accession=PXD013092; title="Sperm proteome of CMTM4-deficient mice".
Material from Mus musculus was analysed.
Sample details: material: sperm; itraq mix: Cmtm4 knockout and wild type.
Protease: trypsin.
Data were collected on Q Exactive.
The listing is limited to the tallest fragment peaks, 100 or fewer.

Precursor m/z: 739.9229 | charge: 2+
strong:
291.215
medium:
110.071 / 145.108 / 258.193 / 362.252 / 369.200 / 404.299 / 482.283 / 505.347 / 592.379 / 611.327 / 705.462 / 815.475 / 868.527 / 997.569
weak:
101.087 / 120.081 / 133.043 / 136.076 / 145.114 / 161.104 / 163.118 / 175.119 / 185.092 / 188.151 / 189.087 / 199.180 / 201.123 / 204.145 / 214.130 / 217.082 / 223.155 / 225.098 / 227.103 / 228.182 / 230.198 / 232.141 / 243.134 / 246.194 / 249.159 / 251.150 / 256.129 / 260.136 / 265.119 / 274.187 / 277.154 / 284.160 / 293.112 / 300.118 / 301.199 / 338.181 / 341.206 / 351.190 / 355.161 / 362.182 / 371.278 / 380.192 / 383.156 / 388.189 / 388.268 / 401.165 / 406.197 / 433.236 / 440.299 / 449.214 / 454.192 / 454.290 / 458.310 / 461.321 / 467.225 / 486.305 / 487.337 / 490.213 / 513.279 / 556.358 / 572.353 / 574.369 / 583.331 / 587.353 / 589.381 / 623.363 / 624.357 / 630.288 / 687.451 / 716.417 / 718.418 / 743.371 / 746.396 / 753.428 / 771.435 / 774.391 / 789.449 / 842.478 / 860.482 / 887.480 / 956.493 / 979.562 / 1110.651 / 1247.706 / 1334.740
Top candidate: (itraq4)-SHLEYLSTLK(itraq4)
Confidence: firm
Other contenders: none found
Modifications: an iTRAQ 4-plex tag on the N-terminus and an iTRAQ 4-plex tag on K10; Theoretical neutral mass: 1477.8384 Da; Precursor mass error: -4.8 ppm; Explained intensity: 65%; Cleavages seen: 9 of 9; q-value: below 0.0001; From protein: Amino acid transporter heavy chain SLC3A2 (Slc3a2, P10852); Organism: Mus musculus; Observed mass: 1477.831 Da
Peak identities: 110.071 [imm(H)] | 136.076 [imm(Y)] | 145.108 [tag ion] | 189.087 [int. ST] | 201.123 [int. LS] | 204.145 [a1] | 223.155 [int. HL-CO] | 232.141 [b1] | 243.134 [int. LE] | 249.159 [int. YL-CO] | 251.150 [int. HL] | 265.119 [int. EY-CO] | 274.187 [y1-NH3] | 277.154 [int. YL] | 291.215 [y1] | 293.112 [int. EY] | 341.206 [a2] | 351.190 [b2-H2O] | 362.182 [int. HLE-H2O] | 369.200 [b2] | 380.192 [int. HLE] | 388.189 [int. LEY-H2O] | 404.299 [y2] | 406.197 [int. LEY] | 454.290 [a3] | 482.283 [b3] | 487.337 [y3-H2O] | 505.347 [y3] | 574.369 [y4-H2O] | 583.331 [a4] | 592.379 [y4] | 611.327 [b4] | 624.357 [y9++] | 687.451 [y5-H2O] | 705.462 [y5] | 746.396 [a5] | 774.391 [b5] | 868.527 [y6] | 887.480 [b6] | 956.493 [b7-H2O] | 979.562 [y7-H2O] | 997.569 [y7] | 1110.651 [y8] | 1247.706 [y9]